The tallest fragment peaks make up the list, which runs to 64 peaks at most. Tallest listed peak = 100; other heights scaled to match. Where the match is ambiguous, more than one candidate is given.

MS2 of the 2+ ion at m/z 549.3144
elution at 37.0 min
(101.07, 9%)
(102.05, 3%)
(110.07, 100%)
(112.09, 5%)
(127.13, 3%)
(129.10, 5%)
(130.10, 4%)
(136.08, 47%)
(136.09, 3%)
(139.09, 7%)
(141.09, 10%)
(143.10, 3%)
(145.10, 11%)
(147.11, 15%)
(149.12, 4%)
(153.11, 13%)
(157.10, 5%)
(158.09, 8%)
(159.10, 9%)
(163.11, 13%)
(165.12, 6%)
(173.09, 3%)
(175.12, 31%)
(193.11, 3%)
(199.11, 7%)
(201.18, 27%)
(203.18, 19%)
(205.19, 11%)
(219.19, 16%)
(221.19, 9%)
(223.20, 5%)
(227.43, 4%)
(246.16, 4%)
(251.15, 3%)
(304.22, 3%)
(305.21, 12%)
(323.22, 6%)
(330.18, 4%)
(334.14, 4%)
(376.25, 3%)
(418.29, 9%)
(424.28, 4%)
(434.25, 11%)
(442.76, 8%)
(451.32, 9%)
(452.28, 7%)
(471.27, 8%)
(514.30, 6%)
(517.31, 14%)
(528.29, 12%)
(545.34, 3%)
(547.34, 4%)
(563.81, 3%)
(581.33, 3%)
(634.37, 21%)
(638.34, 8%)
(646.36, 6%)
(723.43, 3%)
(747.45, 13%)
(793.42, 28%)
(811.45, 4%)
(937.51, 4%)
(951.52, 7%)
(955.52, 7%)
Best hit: (+304.21)-FEGLTAR
Probability correct: 90%
Not ruled out: none found
Calculated mass: 1096.6184 Da; Precursor mass error: -3.7 ppm; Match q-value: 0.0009; Organism: Capra hircus; Neutral mass: 1096.614 Da
Fragment ions: 175.12 = y1, 246.16 = y2, 517.31 = y5, 646.36 = y6, 452.28 = b1, 581.33 = b2, 638.34 = b3, 158.09 = y1-17, 330.18 = y3-17, 424.28 = a1, 102.05 = imm(E), 112.09 = imm(R-17), 305.21 = cleaved tag

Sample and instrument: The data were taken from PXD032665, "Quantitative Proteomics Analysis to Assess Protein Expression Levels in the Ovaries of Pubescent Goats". Sampled organism(s): Capra hircus. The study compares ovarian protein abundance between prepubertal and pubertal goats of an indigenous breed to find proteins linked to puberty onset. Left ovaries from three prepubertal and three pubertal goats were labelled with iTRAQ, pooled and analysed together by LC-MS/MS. Proteins were cut into peptides with trypsin. The mass spectrometer used for acquisition was Q Exactive HF.